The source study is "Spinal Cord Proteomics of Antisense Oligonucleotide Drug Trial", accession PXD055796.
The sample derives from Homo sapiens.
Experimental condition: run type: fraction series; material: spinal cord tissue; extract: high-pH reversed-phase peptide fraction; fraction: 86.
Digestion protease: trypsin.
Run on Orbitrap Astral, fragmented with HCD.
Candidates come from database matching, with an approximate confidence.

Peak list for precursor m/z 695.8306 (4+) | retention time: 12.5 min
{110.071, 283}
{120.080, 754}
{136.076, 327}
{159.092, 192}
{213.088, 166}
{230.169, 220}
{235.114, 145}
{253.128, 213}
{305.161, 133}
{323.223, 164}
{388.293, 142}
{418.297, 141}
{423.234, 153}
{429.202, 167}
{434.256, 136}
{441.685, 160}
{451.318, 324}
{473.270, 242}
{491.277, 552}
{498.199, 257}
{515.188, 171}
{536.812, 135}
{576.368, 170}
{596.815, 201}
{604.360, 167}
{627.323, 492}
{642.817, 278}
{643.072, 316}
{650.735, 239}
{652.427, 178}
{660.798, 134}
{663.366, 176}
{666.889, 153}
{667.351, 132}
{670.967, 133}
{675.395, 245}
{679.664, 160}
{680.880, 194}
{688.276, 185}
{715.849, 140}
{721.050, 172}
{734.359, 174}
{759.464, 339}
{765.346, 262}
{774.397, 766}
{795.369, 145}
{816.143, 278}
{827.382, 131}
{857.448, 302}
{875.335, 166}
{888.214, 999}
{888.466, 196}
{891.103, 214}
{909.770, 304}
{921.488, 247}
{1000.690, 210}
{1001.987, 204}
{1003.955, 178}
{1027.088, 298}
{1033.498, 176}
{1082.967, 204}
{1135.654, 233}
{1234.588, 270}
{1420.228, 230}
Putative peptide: [TMTpro]-EGLNGGGGGGSHFDSPFEFGFTFR
Confidence: 90%
Mods: a TMTpro tag on the N-terminus
Formula: C120[13C]7H175N31[15N]2O38
Precursor mass error: -0.7 ppm
Intensity explained: 31%
Cleavages seen: 8 of 23
Order taken from the database: N4-H12, F13-D14, S15-E18, G20-F21, T22-R24
Marked peaks: 110.071: Imm-H, 120.080: Imm-F, 305.161: y2-NH3, 423.234: y3, 434.256: b1, 473.270: b2-H2O, 491.277: b2, 576.368: a3, 604.360: b3, 627.323: y5, 642.817: b12++, 765.346: b14-NH3++, 774.397: y6, 1003.955: b18++, 1234.588: y10